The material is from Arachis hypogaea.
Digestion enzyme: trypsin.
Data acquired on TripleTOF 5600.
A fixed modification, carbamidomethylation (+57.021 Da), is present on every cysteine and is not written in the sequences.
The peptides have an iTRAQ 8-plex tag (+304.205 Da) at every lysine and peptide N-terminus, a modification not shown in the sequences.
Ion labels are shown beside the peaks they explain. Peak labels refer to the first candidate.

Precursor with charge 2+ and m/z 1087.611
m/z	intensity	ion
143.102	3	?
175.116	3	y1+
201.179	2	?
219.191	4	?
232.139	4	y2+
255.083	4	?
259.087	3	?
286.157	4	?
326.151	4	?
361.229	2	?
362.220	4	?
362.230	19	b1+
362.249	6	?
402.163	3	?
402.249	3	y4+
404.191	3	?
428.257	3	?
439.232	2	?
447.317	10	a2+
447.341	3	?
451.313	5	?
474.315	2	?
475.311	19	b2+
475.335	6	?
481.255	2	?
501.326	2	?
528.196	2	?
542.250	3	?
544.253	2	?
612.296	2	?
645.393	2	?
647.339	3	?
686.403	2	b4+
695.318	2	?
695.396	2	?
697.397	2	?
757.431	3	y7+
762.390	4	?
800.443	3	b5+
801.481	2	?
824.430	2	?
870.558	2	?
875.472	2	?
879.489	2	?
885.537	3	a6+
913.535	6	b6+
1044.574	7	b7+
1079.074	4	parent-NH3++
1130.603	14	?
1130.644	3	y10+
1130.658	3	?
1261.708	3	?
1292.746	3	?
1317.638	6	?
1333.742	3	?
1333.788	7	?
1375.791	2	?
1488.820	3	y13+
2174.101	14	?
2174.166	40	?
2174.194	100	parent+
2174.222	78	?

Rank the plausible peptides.
GIPNNLMPYIQQVAVGR (very high)

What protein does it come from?
UDP-glucose 4-epimerase (Ahy_A03g012521, A0A445DTQ4), residues 203 to 219 (not unique: other genes encoding it, 1).

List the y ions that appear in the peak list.
y1, y2, y4, y7, y10 and y13.

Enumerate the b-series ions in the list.
b1, b2, b4, b5, b6 and b7.